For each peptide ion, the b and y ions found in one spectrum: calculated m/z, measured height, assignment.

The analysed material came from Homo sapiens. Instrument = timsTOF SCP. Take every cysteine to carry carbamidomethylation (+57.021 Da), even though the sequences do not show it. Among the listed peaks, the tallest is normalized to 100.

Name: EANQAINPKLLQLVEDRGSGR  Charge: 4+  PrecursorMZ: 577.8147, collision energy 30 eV
324.1646 ; intensité 14 y6++ | 376.1939 ; intensité 28 y4+ | 388.6859 ; intensité 47 y7++ | 438.2201 ; intensité 100 y8++ | 494.7621 ; intensité 45 y9++ | 514.2256 ; intensité 28 b5+ |
532.2950 ; intensité 52 y5+ | 558.7914 ; intensité 31 y10++ | 615.3335 ; intensité 38 y11++ | 627.3097 ; intensité 30 b6+ | 647.3220 ; intensité 10 y6+ | 671.8755 ; intensité 48 y12++ |
735.9230 ; intensité 29 y13++ | 776.3646 ; intensité 17 y7+ | 784.4493 ; intensité 52 y14++ | 841.4708 ; intensité 32 y15++ | 875.4330 ; intensité 9 y8+ | 898.0129 ; intensité 40 y16++ |
997.5607 ; intensité 29 y18++ | 1116.5756 ; intensité 22 y10+

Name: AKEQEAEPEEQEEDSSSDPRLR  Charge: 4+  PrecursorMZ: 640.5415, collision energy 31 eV
271.1821 ; intensité 76 y4++ | 288.2030 ; intensité 16 y2+ | 293.6452 ; intensité 12 b5++ | 328.6956 ; intensité 30 y5++ | 329.1638 ; intensité 14 b6++ | 329.1819 ; intensité 24 b3+ |
372.2116 ; intensité 11 y6++ | 393.6851 ; intensité 22 b7++ | 415.7276 ; intensité 11 y7++ | 442.2114 ; intensité 14 b8++ | 444.3041 ; intensité 16 y3+ | 457.2405 ; intensité 35 b4+ |
459.2436 ; intensité 71 y8++ | 506.7327 ; intensité 6 b9++ | 516.7571 ; intensité 72 y9++ | 541.3569 ; intensité 12 y4+ | 571.2540 ; intensité 12 b10++ | 581.2784 ; intensité 54 y10++ |
586.2831 ; intensité 32 b5+ | 635.2833 ; intensité 15 b11++ | 645.7997 ; intensité 100 y11++ | 656.3839 ; intensité 4 y5+ | 657.3203 ; intensité 31 b6+ | 699.8046 ; intensité 14 b12++ |
709.8290 ; intensité 61 y12++ | 743.4158 ; intensité 17 y6+ | 764.3259 ; intensité 2 b13++ | 774.3502 ; intensité 79 y13++ | 786.3629 ; intensité 58 b7+ | 821.8394 ; intensité 16 b14++ |
830.4479 ; intensité 8 y7+ | 838.8715 ; intensité 29 y14++ | 887.3979 ; intensité 24 y15++ | 917.4799 ; intensité 17 y8+ | 952.3875 ; intensité 9 b17++ | 1012.4582 ; intensité 11 b9+ |
1058.4272 ; intensité 4 b19++ | 1141.5007 ; intensité 2 b10+

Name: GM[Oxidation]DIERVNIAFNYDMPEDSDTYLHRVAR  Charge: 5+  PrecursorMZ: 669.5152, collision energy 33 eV
246.1561 ; intensité 23 y2+ | 320.0911 ; intensité 21 b3+ | 345.2245 ; intensité 28 y3+ | 359.6631 ; intensité 27 b6++ | 376.2379 ; intensité 25 y6++ | 433.1751 ; intensité 6 b4+ |
457.7696 ; intensité 34 y7++ | 466.2187 ; intensité 41 b8++ | 501.3256 ; intensité 14 y4+ | 508.2934 ; intensité 39 y8++ | 522.7607 ; intensité 22 b9++ | 558.2793 ; intensité 11 b10++ |
562.2177 ; intensité 11 b5+ | 565.8069 ; intensité 19 y9++ | 609.3229 ; intensité 52 y10++ | 631.8135 ; intensité 17 b11++ | 638.3845 ; intensité 6 y5+ | 666.8364 ; intensité 29 y11++ |
688.8350 ; intensité 15 b12++ | 718.3188 ; intensité 13 b6+ | 731.3577 ; intensité 87 y12++ | 751.4686 ; intensité 11 y6+ | 770.3666 ; intensité 17 b13++ | 779.8840 ; intensité 100 y13++ |
817.3873 ; intensité 12 b7+ | 827.8801 ; intensité 24 b14++ | 845.4043 ; intensité 22 y14++ | 893.4004 ; intensité 16 b15++ | 902.9178 ; intensité 7 y15++ | 931.4302 ; intensité 14 b8+ |
984.4495 ; intensité 2 y16++ | 1015.5796 ; intensité 9 y8+ | 1044.5143 ; intensité 18 b9+ | 1115.5514 ; intensité 11 b10+ | 1262.6198 ; intensité 16 b11+ | 1461.7081 ; intensité 20 y12+

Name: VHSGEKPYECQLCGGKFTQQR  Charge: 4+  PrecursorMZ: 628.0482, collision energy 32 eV
237.1346 ; intensité 34 b2+ | 324.1666 ; intensité 15 b3+ | 368.1928 ; intensité 19 b7++ | 431.2361 ; intensité 44 y3+ | 461.2487 ; intensité 20 y8++ | 510.2307 ; intensité 38 b5+ |
514.2458 ; intensité 33 b9++ | 532.2838 ; intensité 100 y4+ | 541.2640 ; intensité 24 y9++ | 597.8060 ; intensité 3 y10++ | 638.3256 ; intensité 18 b6+ | 658.2904 ; intensité 21 b11++ |
661.8353 ; intensité 29 y11++ | 679.3522 ; intensité 65 y5+ | 714.8325 ; intensité 17 b12++ | 741.8506 ; intensité 27 y12++ | 806.3719 ; intensité 13 y13++ | 807.4471 ; intensité 29 y6+ |
823.3585 ; intensité 21 b14++ | 864.4686 ; intensité 29 y7+ | 887.9036 ; intensité 20 y14++ | 898.4418 ; intensité 15 b8+ | 921.4901 ; intensité 18 y8+ | 936.4300 ; intensité 4 y15++ |
1081.5208 ; intensité 15 y9+ | 1194.6049 ; intensité 25 y10+

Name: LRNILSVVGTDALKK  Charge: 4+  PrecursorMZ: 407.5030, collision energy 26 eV
270.1924 ; intensité 43 b2+ | 275.2078 ; intensité 63 y2+ | 338.2054 ; intensité 44 y6++ | 349.2214 ; intensité 67 b6++ | 384.2354 ; intensité 100 b3+ | 388.2918 ; intensité 40 y3+ |
459.3289 ; intensité 30 y4+ | 497.3194 ; intensité 43 b4+ | 574.3559 ; intensité 18 y5+ | 610.4035 ; intensité 38 b5+ | 675.4036 ; intensité 9 y6+ | 697.4355 ; intensité 32 b6+ |
732.4250 ; intensité 53 y7+ | 831.4935 ; intensité 18 y8+

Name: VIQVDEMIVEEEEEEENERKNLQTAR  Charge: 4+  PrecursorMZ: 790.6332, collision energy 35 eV
341.2183 ; intensité 100 b3+ | 347.2037 ; intensité 48 y3+ | 440.2867 ; intensité 46 b4+ | 493.7963 ; intensité 49 y8++ | 555.3137 ; intensité 45 b5+ | 558.3176 ; intensité 42 y9++ |
588.3464 ; intensité 44 y5+ | 615.3391 ; intensité 61 y10++ | 679.8604 ; intensité 74 y11++ | 684.3563 ; intensité 92 b6+ | 702.3893 ; intensité 42 y6+ | 808.9030 ; intensité 52 y13++ |
815.3968 ; intensité 31 b7+ | 873.4243 ; intensité 46 y14++ | 928.4808 ; intensité 40 b8+ | 937.9456 ; intensité 57 y15++ | 1002.4669 ; intensité 67 y16++ | 1066.9882 ; intensité 64 y17++ |
1116.5223 ; intensité 48 y18++ | 1360.6194 ; intensité 29 y22++

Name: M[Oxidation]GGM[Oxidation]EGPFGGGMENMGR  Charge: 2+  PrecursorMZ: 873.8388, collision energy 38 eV
205.0641 ; intensité 38 b2+ | 262.0856 ; intensité 67 b3+ | 363.1809 ; intensité 92 y3+ | 409.1210 ; intensité 100 b4+ | 477.2238 ; intensité 70 y4+ | 538.1636 ; intensité 91 b5+ |
595.1851 ; intensité 73 b6+ | 606.2664 ; intensité 51 y5+ | 692.2379 ; intensité 86 b7+ | 794.3284 ; intensité 61 y7+ | 839.3062 ; intensité 45 b8+ | 851.3499 ; intensité 58 y8+ |
908.3713 ; intensité 68 y9+ | 1010.3706 ; intensité 41 b11+ | 1055.4397 ; intensité 47 y10+ | 1152.4924 ; intensité 12 y11+ | 1209.5139 ; intensité 60 y12+